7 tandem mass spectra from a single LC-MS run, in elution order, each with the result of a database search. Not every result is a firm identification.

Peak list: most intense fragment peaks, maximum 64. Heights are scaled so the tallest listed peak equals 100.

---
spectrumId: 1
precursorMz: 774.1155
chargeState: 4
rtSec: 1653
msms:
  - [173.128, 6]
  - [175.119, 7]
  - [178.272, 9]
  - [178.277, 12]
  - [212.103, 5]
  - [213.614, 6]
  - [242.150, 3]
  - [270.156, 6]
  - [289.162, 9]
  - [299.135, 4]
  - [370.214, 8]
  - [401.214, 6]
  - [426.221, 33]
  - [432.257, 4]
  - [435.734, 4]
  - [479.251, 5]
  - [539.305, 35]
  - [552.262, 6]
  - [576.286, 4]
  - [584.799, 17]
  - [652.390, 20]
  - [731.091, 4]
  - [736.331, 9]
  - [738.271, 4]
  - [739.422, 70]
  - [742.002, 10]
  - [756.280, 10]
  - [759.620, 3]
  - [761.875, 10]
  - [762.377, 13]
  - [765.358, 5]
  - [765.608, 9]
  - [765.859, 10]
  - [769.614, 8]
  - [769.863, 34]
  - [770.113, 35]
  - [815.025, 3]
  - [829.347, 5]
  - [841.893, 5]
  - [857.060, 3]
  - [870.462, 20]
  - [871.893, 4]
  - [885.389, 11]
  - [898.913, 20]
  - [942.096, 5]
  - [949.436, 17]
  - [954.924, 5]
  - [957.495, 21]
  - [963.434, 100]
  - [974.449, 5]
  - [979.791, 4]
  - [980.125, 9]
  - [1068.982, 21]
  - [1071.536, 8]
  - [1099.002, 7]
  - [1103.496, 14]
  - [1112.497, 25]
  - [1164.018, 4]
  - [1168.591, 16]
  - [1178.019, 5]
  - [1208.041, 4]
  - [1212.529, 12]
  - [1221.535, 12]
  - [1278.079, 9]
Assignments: y1 +R = 175.119, y2 +N = 289.162, y3 +H = 426.221, y3^2 = 213.614, y4 +I = 539.305, y4^2 = 270.156, y5 +L = 652.390, y6 +S = 739.422, y6^2 = 370.214, y7 +M = 870.462, y7^2 = 435.734, y8 +S = 957.495, y8^2 = 479.251, y9 +N = 1071.536, y10 +P = 1168.591, y10^2 = 584.799, y23^3 = 942.096, y24^3 +I = 979.791, b13^2 = 761.875, b14^2 +C[Carbamidomethyl] = 841.893, b15^2 +N = 898.913, b16^2 +E = 963.434, b18^2 +PN = 1068.982, b19^2 +S = 1112.497, b19^3 = 742.002, b20^2 +M = 1178.019, b21^2 +S = 1221.535, b22^2 +L = 1278.079, y10-17^2 = 576.286, b16-17^2 = 954.924, b19-18^2 = 1103.496, b21-18^2 = 1212.529, prec-18^4 = 769.614, prec-17^4 = 769.863, internal PN = 212.103, internal IQ = 242.150, internal PNS = 299.135, b13^2 13C = 762.377, prec-17^4 13C = 770.113, y24^3 13C = 980.125
Proposed sequence: GVIQE[Dehydrated]P[Oxidation]ARC[Carbamidomethyl]ERIDC[Carbamidomethyl]NEPNSMSLIHNR
P(correct): 0.40
Also possible: other (0.60)

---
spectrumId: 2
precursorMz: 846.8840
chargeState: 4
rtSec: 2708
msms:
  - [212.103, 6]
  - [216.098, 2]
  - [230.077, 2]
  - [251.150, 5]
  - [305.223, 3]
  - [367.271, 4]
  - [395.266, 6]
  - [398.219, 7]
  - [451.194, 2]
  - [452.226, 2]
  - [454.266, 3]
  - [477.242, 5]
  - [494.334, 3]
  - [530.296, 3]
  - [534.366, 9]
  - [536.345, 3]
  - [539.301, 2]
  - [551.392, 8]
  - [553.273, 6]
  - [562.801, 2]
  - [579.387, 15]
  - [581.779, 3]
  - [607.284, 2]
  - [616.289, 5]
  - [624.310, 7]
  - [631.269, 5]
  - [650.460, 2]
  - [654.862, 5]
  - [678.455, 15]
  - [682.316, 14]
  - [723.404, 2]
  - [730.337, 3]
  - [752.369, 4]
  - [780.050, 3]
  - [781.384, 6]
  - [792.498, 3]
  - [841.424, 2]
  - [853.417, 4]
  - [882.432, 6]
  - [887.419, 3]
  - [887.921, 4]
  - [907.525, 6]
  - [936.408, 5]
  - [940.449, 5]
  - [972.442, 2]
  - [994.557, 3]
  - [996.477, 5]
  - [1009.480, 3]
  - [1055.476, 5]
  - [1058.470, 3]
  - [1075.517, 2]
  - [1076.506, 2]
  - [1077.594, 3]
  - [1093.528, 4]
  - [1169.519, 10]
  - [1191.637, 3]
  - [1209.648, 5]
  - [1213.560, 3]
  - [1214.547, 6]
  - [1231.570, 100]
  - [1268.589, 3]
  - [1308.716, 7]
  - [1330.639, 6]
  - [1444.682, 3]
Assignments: y4 = 477.242, y5 +F = 624.310, y6 +Q = 752.369, y7 +T = 853.417, y8 +S = 940.449, y9 +D = 1055.476, y10 +N = 1169.519, y11 +V = 1268.589, b2 +LH = 251.150, b3 +F = 398.219, b17^2 = 936.408, b19^2 +PF = 1058.470, y5-17 = 607.284, b17-98^2 = 887.419, b19-98^2 = 1009.480, b17-98^2 13C = 887.921
Proposed sequence: LHFPSSSQPHVSNS[Phospho]QTGPFVNDSTQFSSQR via the M+1 peak
P(correct): 0.25
Also possible: LHFPSSSQPHVS[Phospho]NSQTGPFVNDSTQFSSQR via the M+1 peak (0.20); LHFPSS[Phospho]SQPHVSNSQTGPFVNDSTQFSSQR via the M+1 peak (0.10); LHFPS[Phospho]SSQPHVSNSQTGPFVNDSTQFSSQR via the M+1 peak (0.10); other (0.35)

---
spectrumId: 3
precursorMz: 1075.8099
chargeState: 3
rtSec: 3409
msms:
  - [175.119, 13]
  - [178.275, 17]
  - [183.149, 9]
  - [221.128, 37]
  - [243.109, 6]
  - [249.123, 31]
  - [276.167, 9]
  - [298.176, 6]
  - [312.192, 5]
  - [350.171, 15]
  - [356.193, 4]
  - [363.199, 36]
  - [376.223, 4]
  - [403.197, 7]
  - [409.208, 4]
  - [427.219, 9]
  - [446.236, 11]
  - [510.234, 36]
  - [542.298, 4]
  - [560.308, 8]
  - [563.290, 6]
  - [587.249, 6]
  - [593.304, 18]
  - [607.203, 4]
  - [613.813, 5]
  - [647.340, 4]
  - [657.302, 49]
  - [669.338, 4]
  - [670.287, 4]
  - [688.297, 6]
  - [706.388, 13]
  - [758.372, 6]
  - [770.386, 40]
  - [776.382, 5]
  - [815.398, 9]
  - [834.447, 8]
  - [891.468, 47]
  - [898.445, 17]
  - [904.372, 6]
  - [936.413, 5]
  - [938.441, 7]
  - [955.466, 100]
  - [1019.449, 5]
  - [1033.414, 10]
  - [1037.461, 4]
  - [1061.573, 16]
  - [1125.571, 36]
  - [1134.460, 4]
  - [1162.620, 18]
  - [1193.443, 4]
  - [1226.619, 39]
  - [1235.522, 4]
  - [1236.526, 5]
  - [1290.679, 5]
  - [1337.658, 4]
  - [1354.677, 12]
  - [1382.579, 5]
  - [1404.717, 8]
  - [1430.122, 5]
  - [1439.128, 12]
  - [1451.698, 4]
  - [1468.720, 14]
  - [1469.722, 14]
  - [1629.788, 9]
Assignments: y1 +R = 175.119, y2 +T = 276.167, y3 +S = 363.199, y4 +M[Oxidation] = 510.234, y5 +F = 657.302, y6 +L = 770.386, y7 +Q = 898.445, y8 +G = 955.466, y9 +K[Acetyl] = 1125.571, y9^2 = 563.290, y10 +T = 1226.619, y10^2 = 613.813, y11 +Q = 1354.677, y12 +N = 1468.720, b2 +TF = 249.123, b3 +T = 350.171, b5 +PL = 560.308, b6 +S = 647.340, b7 +E = 776.382, b8 +C[Carbamidomethyl] = 936.413, b9 +T = 1037.461, b12 +SEE = 1382.579, y4-64 = 446.236, y5-64 = 593.304, y6-64 = 706.388, y7-64 = 834.447, y8-64 = 891.468, y8-17 = 938.441, y9-64 = 1061.573, y10-64 = 1162.620, y11-64 = 1290.679, y11-17 = 1337.658, y12-64 = 1404.717, y12-17 = 1451.698, y24-17^2 = 1430.122, b5-18 = 542.298, b7-18 = 758.372, b9-18 = 1019.449, b11-18 = 1235.522, a2 = 221.128, internal QN = 243.109, internal PLS = 298.176, internal TPL = 312.192, internal K[Acetyl]GQ = 356.193, internal PLSE = 427.219, internal PLSEC[Carbamidomethyl] = 587.249, internal PLSEC[Carbamidomethyl]T = 688.297, b11-18 13C = 1236.526, y12 13C = 1469.722
Proposed sequence: TFTPLSEC[Carbamidomethyl]TSEEC[Carbamidomethyl]SQNQTK[Acetyl]GQLFM[Oxidation]STR
P(correct): 0.90

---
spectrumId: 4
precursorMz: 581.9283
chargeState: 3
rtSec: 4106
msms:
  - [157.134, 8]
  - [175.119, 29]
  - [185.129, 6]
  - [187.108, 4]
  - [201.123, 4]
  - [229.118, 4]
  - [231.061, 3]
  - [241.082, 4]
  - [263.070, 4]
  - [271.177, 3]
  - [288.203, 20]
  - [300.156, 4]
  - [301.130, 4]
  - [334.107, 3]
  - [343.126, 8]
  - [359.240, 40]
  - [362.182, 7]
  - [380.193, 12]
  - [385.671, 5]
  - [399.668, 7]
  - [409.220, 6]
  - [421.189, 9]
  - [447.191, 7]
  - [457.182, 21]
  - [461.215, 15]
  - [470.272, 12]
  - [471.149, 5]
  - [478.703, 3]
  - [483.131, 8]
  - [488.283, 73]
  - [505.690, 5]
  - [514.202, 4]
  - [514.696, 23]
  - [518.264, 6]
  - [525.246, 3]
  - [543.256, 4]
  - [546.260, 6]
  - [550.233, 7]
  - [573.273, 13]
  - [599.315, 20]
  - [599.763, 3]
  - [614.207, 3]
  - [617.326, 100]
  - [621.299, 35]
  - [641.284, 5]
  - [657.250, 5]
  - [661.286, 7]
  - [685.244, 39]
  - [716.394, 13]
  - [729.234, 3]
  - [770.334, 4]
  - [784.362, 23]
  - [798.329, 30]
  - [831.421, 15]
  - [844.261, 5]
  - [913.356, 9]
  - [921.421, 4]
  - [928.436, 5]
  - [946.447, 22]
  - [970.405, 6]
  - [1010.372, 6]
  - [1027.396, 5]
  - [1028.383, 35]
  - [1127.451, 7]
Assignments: y1 +R = 175.119, y2 +L = 288.203, y3 +A = 359.240, y4 +E = 488.283, y5 +E = 617.326, y6 +V = 716.394, y7 +D = 831.421, y8 +D = 946.447, y10^2 +D[Cation:Al]I = 599.763, b2 +LA = 185.129, b3 +D = 300.156, b4 +M[Oxidation] = 447.191, b5 +V = 546.260, b6 +D[Cation:Al] = 685.244, b7 +I = 798.329, b8 +D = 913.356, b9 +D = 1028.383, b10 +V = 1127.451, y2-17 = 271.177, y4-18 = 470.272, y5-18 = 599.315, y8-18 = 928.436, b9-18 = 1010.372, a2 = 157.134, a5 = 518.264, a6 = 657.250, a7 = 770.334, internal ID-28 = 201.123, internal ID = 229.118, internal DD = 231.061, internal DM[Oxidation] = 263.070, internal ADM[Oxidation] = 334.107, internal D[Cation:Al]IDD = 483.131
Proposed sequence: LADM[Oxidation]VDIDDVEEALR and an aluminium ion in place of three protons (+23.958 Da), position not fixed by the fragments
P(correct): 0.90

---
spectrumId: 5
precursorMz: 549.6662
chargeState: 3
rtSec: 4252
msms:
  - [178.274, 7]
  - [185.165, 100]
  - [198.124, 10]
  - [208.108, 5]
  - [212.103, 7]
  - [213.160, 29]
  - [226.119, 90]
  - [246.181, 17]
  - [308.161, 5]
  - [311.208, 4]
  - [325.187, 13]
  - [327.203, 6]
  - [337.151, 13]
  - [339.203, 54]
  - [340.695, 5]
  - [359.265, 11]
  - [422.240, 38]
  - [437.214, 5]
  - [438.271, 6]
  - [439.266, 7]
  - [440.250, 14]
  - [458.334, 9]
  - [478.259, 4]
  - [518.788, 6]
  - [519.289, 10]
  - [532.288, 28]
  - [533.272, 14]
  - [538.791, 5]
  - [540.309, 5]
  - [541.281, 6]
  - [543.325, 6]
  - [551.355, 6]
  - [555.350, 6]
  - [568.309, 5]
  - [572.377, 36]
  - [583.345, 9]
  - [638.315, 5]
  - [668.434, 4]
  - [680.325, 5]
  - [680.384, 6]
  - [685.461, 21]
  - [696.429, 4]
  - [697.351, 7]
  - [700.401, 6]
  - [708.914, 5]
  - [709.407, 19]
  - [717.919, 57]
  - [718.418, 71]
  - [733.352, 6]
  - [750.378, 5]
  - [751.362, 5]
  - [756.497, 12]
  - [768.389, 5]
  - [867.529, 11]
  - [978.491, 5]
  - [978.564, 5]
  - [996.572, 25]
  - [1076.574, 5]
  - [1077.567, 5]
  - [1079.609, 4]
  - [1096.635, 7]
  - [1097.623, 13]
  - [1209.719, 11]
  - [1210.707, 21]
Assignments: y2 +VK = 246.181, y3 +I = 359.265, y4 +V = 458.334, y5 +N = 572.377, y6 +I = 685.461, y7 +A = 756.497, y10 +T[Dehydrated]QE = 1096.635, y11 +L = 1209.719, y13^2 +PQ = 717.919, b2 +VI = 213.160, b4 +PQ = 438.271, b5 +L = 551.355, y5-17 = 555.350, y6-17 = 668.434, y8-18 = 867.529, y9-17 = 996.572, y10-17 = 1079.609, y10-17^2 = 540.309, y13-18^2 = 708.914, y13-17^2 = 709.407, a2 = 185.165, internal PQ-28 = 198.124, internal T[Dehydrated]Q = 212.103, internal PQ = 226.119, internal QLT[Dehydrated] = 325.187, internal INV = 327.203, internal IPQ = 339.203, internal PQLT[Dehydrated] = 422.240, y13^2 13C = 718.418
Proposed sequence: VIPQLT[Dehydrated]QEAINVIVK
P(correct): 0.75
Also possible: VIPQLTQE[Dehydrated]AINVIVK (0.15)

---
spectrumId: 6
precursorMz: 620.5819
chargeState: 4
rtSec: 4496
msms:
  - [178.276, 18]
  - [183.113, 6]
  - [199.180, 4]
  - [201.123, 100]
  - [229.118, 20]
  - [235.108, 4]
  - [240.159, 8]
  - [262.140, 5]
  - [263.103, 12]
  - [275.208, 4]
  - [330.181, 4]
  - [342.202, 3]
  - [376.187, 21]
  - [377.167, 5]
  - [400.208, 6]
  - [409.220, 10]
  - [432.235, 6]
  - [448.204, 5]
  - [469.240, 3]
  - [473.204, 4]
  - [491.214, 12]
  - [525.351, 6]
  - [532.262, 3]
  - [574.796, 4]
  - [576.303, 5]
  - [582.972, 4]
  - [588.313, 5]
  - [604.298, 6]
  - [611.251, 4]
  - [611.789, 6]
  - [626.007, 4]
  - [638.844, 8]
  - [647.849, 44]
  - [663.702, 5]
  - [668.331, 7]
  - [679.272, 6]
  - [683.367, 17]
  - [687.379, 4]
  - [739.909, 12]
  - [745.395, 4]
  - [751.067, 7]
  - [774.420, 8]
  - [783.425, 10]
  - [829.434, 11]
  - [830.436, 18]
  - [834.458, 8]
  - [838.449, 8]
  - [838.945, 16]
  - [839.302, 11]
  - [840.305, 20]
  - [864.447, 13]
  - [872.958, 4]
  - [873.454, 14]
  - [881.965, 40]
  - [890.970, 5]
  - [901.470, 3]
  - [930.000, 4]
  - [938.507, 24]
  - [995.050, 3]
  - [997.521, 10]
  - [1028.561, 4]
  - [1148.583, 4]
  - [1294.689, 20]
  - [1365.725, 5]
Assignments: y2 +KK = 275.208, y4 +HI = 525.351, y7 +GHD = 834.458, y8 +Y = 997.521, y11 +PSI = 1294.689, y11^2 = 647.849, y11^3 = 432.235, y12 +A = 1365.725, y12^2 = 683.367, y13^2 +L = 739.909, y14^2 +S[Dehydrated] = 774.420, y15^2 +Q = 838.449, y16^2 +S = 881.965, y16^3 = 588.313, y17^2 +L = 938.507, y17^3 = 626.007, y18^2 +I = 995.050, y18^3 = 663.702, y20^3 +FD = 751.067, b2 +DI = 229.118, b3 +F = 376.187, b4 +D = 491.214, b5 +I = 604.298, y7-17^2 = 409.220, y11-18^2 = 638.844, y16-18^2 = 872.958, y16-17^2 = 873.454, y17-17^2 = 930.000, b4-18 = 473.204, a2 = 201.123, a5 = 576.303, internal S[Dehydrated]L = 183.113, internal FD-28 = 235.108, internal FD = 263.103, internal DIL = 342.202, y15^2 13C = 838.945
Proposed sequence: DIFDILSQS[Dehydrated]LAPSIYGHDHIKK
P(correct): 0.80
Also possible: DIFDILS[Dehydrated]QSLAPSIYGHDHIKK (0.05)

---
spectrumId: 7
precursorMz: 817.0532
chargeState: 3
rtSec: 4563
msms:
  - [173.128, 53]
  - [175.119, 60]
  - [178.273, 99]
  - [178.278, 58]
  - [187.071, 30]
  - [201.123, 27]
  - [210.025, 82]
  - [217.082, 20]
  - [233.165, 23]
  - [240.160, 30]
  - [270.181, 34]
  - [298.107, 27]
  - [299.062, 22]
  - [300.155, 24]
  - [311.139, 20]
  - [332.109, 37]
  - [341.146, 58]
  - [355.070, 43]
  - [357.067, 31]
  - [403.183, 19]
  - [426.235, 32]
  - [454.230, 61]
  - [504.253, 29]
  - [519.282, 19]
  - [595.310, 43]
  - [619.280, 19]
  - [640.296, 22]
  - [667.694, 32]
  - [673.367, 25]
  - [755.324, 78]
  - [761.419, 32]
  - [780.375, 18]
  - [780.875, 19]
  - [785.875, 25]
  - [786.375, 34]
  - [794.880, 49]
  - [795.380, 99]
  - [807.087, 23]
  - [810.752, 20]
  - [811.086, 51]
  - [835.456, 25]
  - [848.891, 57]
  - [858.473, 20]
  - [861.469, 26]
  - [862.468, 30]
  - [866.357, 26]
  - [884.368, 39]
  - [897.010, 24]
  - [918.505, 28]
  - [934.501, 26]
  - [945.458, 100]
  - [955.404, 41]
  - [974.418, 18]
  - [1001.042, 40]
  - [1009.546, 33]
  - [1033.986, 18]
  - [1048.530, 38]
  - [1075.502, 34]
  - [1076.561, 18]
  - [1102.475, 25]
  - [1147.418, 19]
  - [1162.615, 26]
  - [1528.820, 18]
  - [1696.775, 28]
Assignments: y2 +C[Trioxidation]K = 298.107, y6 = 755.324, y7 +E = 884.368, y8 +A = 955.404, y9 +F = 1102.475, y15 = 1696.775, y15^2 = 848.891, y19^2 = 1075.502, b2 +DA = 187.071, b3 +I = 300.155, b6 +PEN = 640.296, y7-18 = 866.357
Proposed sequence: DAIPENLPPLTADFAEDKDVC[Trioxidation]K
P(correct): 0.40
Also possible: other (0.60)

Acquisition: Species sampled: Saccharomyces cerevisiae. Crosslinking mass spectrometry was used to check the 3D organisation of the phosphorylated MCM2-7 double hexamer bound to Sld3-Sld7, especially the flexible Sld3/7 regions, in support of cryo-EM models. A single BS3-crosslinked preparation was digested and fractionated by size exclusion chromatography, and each fraction was analysed by LC-MS/MS, with some fractions injected twice. Sample conditions: run type: fraction series; material: purified MCM2-7 double hexamer-Sld3/Sld7 protein complex; treatment: BS3 crosslinking; dose: 5 mM BS3; extract: tryptic peptides, size exclusion enriched crosslinked peptides; fraction: SEC fraction 8. The proteins underwent trypsin digestion. The mass spectrometer used for acquisition was Orbitrap Fusion Lumos.